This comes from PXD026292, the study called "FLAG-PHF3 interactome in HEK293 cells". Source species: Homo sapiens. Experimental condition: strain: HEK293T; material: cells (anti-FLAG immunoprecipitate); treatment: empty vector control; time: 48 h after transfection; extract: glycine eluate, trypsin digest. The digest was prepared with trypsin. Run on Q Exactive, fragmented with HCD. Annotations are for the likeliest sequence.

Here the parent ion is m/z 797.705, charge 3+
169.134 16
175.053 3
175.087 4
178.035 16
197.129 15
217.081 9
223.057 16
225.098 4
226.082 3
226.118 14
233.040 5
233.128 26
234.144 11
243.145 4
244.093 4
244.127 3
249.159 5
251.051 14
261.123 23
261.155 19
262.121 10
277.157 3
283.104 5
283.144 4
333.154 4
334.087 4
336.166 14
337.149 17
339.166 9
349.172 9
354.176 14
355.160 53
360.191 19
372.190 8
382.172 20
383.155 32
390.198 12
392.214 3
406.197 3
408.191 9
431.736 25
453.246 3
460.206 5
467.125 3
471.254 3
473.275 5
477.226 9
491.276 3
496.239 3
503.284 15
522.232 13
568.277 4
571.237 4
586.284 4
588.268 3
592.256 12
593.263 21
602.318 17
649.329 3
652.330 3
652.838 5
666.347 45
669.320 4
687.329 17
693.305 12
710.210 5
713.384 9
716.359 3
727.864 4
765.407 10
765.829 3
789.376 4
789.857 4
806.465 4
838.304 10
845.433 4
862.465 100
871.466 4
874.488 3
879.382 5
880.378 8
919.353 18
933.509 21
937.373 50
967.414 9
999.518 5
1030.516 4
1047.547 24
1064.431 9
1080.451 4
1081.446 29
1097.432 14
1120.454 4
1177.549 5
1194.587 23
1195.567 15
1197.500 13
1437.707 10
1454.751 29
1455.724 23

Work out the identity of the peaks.
261.155 y2; 390.198 y3; 503.284 y4; 666.347 y5; 765.407 y6; 862.465 y7; 431.736 y7²⁺; 933.509 y8; 1047.547 y9; 727.864 y12²⁺; 251.051 b2; 467.125 b4; 710.210 b6; 838.304 b7; 937.373 b8; 243.145 y2-H2O; 244.127 y2-NH3; 372.190 y3-H2O; 845.433 y7-NH3; 1030.516 y9-NH3; 1437.707 y12-NH3; 233.040 b2-H2O; 334.087 b3-H2O; 223.057 a2; 333.154 int(FNA); 360.191 int(VPY); 406.197 int(YLE); 408.191 int(PYF); 471.254 int(ENKV); 473.275 int(PVYL); 522.232 int(PYFN); 602.318 int(PVYLE); 716.359 int(PVYLEN)

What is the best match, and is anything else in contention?
C(+45.99)TTDENKVPYFNAPVYLENK
Confidence: 0.99
Other candidates: none